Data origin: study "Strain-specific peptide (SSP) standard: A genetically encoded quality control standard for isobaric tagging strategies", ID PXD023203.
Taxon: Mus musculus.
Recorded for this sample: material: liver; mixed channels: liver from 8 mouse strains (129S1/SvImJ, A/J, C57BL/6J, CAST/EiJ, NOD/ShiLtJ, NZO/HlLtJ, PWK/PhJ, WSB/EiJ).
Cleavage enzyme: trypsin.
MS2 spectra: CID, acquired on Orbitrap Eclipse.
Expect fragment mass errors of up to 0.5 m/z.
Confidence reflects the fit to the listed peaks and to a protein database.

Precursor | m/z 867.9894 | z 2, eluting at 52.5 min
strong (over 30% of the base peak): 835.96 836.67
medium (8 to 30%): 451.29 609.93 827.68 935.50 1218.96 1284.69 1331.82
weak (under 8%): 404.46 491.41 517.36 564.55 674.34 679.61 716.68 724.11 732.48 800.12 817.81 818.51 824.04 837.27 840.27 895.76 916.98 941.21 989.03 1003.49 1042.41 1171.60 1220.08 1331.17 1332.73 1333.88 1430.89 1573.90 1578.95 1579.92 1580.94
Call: (+304.21)-VSQLYM(+15.99)NQK(+304.21)
Assignment confidence: 0.99
Modifications: a TMTpro tag on the N-terminus, oxidation on M6 and a TMTpro tag on K9
Formula: C64[13C]14H129N15[15N]4O22S
Error: +0.6 ppm
Cleavages seen: 6 of 8
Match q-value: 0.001
Protein: Glycogen phosphorylase, liver form (Pygl, Q9ET01)
Species: Mus musculus
Stretches of unproven order: Q3-L4, N7-Q8
Fragment assignments: y1 (451.29), b8 (1284.69), y8 (1331.82), y5 (1003.49), b2 (491.41), b4 (732.48), y8 iso1 (1332.73), b5 (895.76), b1 (404.46), b6 (1042.41)